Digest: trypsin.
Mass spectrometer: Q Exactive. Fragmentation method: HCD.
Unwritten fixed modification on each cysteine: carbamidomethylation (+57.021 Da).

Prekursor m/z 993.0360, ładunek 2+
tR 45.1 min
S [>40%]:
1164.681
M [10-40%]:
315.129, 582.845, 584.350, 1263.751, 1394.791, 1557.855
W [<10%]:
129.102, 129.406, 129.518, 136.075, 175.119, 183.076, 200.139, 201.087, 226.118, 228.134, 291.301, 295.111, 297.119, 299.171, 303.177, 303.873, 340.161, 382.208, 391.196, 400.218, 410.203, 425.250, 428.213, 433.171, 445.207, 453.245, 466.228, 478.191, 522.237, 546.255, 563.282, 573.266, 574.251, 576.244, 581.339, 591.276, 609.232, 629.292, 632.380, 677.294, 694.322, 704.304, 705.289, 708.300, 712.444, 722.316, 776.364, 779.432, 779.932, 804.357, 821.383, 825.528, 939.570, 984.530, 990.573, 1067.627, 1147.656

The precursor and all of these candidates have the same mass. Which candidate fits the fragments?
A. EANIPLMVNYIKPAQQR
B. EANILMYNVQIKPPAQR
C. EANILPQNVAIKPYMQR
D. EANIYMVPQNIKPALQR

Choice D, EANIYMVPQNIKPALQR. b and y ion matches: 7 for A, 7 for B, 8 for C and 20 for D.

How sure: 0.99
Matched peaks: 1164.68 y10; 315.13 b3; 584.35 y5; 1263.75 y11; 1394.79 y12; 1557.86 y13; 582.85 y10(2+); 428.21 b4; 297.12 b3-H2O; 591.28 b5; 722.32 b6; 712.44 y6; 400.22 a4; 1147.66 y10-NH3; 705.29 b6-NH3; 410.20 b4-H2O; 453.25 int. PQNI; 573.27 b5-H2O; 804.36 b7-NH3; 821.38 b7; 581.34 int. PQNIK; 939.57 y8; 574.25 b5-NH3; 632.38 y11(2+); 563.28 a5; 175.12 y1; 391.20 int. NIY; 295.11 int. YM; 825.53 y7; 200.14 int. NI-CO; 1067.63 y9; 299.17 int. ANI; 779.93 y13(2+) 13C; 340.16 int. PQN; 694.32 a6; 226.12 int. PQ; 183.08 b2-H2O; 779.43 y13(2+); 704.30 b6-H2O; 228.13 int. NI; 303.18 y2; 136.08 Imm-Y; 522.24 int. NIYM; 201.09 b2